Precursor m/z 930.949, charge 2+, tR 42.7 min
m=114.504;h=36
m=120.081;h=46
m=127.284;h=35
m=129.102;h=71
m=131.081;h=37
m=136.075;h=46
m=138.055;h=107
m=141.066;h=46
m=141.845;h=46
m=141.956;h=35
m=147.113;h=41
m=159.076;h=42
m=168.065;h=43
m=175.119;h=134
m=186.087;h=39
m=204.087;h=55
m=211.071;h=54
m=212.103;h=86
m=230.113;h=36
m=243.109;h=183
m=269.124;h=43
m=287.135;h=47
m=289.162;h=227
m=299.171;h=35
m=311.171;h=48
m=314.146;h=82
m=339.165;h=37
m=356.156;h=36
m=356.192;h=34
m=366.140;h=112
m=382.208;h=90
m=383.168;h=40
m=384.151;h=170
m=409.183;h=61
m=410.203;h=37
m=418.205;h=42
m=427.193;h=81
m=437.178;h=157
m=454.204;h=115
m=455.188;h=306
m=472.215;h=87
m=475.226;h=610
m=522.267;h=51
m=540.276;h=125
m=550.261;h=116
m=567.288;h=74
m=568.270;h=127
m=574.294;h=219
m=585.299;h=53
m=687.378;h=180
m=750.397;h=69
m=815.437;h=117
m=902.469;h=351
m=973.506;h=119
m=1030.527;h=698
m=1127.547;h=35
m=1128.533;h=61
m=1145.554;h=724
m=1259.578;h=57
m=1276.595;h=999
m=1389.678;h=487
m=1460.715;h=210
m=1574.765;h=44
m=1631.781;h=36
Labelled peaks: 175.12 -> y(1); 289.16 -> y(2); 418.21 -> y(3); 475.23 -> y(4); 574.29 -> y(5); 687.38 -> y(6); 815.44 -> y(7); 902.47 -> y(8); 973.51 -> y(9); 1030.53 -> y(10); 1145.55 -> y(11); 1276.60 -> y(12); 1389.68 -> y(13); 1460.72 -> y(14); 1574.77 -> y(15); 1631.78 -> y(16); 159.08 -> b(2); 230.11 -> b(3); 287.14 -> b(4); 472.22 -> b(6); 585.30 -> b(7); 1127.55 -> y(11)-18; 1128.53 -> y(11)-17; 1259.58 -> y(12)-17; 141.07 -> b(2)-18; 212.10 -> b(3)-18; 269.12 -> b(4)-18; 383.17 -> b(5)-18; 384.15 -> b(5)-17; 454.20 -> b(6)-18; 455.19 -> b(6)-17; 567.29 -> b(7)-18; 568.27 -> b(7)-17; 131.08 -> a(2); 186.09 -> internal-NA; 243.11 -> internal-AGN; 299.17 -> internal-NAL; 314.15 -> internal-AGNA; 356.19 -> internal-GNAL
Assignment: GTAGNALMDGASQLVGENR - 99%
Elemental formula: C74H125N25O29S
Share of listed intensity explained: 81%
Backbone bonds with an ion: 17 of 18
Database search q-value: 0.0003
From protein: Fibrinogen beta chain (Fgb, Q8K0E8)
Taxon: Mus musculus
Observed mass: 1859.883 Da
Residues whose order the peaks leave open: G1-T2

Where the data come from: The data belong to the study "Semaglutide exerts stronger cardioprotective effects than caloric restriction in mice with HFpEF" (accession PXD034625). Sample source (organism): Mus musculus. Recorded for this sample: material: blood plasma. Digest: trypsin. Fragmentation technique: HCD.